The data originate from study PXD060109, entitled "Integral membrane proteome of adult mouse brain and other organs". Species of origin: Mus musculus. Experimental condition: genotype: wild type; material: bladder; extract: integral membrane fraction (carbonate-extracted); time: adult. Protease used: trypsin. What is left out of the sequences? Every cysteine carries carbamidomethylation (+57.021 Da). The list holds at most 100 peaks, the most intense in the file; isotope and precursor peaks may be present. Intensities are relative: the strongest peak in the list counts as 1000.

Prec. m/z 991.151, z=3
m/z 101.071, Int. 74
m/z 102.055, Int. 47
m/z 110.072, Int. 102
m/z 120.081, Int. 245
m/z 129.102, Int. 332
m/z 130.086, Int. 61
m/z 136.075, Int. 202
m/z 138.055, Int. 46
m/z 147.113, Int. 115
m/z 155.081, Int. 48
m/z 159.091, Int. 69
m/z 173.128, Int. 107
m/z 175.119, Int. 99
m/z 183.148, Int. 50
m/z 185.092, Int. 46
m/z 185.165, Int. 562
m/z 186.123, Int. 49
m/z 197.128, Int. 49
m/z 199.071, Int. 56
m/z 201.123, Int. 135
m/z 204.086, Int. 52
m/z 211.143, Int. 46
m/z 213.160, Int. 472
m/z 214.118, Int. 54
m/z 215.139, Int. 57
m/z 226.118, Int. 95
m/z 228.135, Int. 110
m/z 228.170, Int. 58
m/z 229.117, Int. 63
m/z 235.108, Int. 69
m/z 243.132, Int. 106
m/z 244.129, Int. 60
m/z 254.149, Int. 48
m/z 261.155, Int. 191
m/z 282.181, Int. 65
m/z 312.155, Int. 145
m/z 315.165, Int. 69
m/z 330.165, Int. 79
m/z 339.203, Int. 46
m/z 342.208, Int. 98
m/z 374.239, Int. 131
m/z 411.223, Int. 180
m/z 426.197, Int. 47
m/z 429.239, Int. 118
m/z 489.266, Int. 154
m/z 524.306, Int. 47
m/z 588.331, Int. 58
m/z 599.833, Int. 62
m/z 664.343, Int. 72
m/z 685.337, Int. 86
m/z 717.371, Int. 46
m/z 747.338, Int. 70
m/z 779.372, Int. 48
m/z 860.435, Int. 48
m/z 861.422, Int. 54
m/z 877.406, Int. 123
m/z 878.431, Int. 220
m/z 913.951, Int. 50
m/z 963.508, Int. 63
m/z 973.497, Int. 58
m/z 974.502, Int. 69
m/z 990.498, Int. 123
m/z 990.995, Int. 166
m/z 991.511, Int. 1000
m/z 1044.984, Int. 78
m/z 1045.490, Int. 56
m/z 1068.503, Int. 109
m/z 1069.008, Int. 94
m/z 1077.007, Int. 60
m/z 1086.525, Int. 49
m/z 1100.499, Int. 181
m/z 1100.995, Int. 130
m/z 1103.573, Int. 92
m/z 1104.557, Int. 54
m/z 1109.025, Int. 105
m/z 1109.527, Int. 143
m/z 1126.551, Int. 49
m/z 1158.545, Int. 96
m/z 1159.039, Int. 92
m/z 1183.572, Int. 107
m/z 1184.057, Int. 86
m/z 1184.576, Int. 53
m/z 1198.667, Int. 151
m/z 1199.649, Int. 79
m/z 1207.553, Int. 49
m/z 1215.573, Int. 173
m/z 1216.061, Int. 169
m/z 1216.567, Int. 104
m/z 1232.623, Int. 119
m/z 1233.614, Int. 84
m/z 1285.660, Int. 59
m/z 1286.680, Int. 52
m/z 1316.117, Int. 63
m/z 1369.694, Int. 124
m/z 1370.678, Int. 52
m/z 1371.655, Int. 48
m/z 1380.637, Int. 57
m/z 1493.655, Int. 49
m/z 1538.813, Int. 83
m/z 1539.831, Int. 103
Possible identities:
1. VLESINVQM(ox)DENTLHEILCEVDLNK: 99%
Modified residues: oxidation on M9; Theoretical neutral mass: 2970.4314 Da; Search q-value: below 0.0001; Protein match: Glycerol-3-phosphate dehydrogenase, mitochondrial (Gpd2, Q64521); Protein positions: 651-675; Species: Mus musculus; Residues whose order the peaks leave open: V1-L2, M9-D10, E11-L14
Peaks accounted for: 185.165 (a2); 213.160 (b2); 129.102 (y1-H2O); 261.155 (y2); 1100.499 (y18-NH3++); 411.223 (b4-H2O); 1215.573 (y20++); 489.266 (y4); 312.155 (internal LES-H2O); 1109.527 (y18++ M+1); 201.123 (internal SI); 374.239 (y3); 1100.995 (y18-NH3++ M+1); 1369.694 (y11); 877.406 (y7); 1232.623 (y10); 429.239 (b4); 147.113 (y1); 228.135 (internal IN); 173.128 (internal SI-CO); 1183.572 (b20-H2O++); 243.132 (internal LE); 1109.025 (y18++); 110.072 (immonium H); 342.208 (b3); 1158.545 (y19++); 1103.573 (y9); 1159.039 (y19++ M+1); 1184.057 (b20-NH3++); 685.337 (y11++); 330.165 (internal LES); 1044.984 (y17++); 101.071 (immonium Q); 315.165 (internal SIN); 229.117 (internal EV); 130.086 (y1-NH3); 1077.007 (y18-CH4SO++); 244.129 (y2-NH3); 588.331 (y5); 215.139 (internal TL); 1045.490 (y17++ M+1); 861.422 (b15-H2O++); 214.118 (internal NV); 913.951 (y15++); 197.128 (internal TL-H2O); 186.123 (internal NV-CO); 1126.551 (y19-CH4SO++); 1371.655 (y23-NH3++); 524.306 (b5-H2O); 102.055 (immonium E); 717.371 (y6)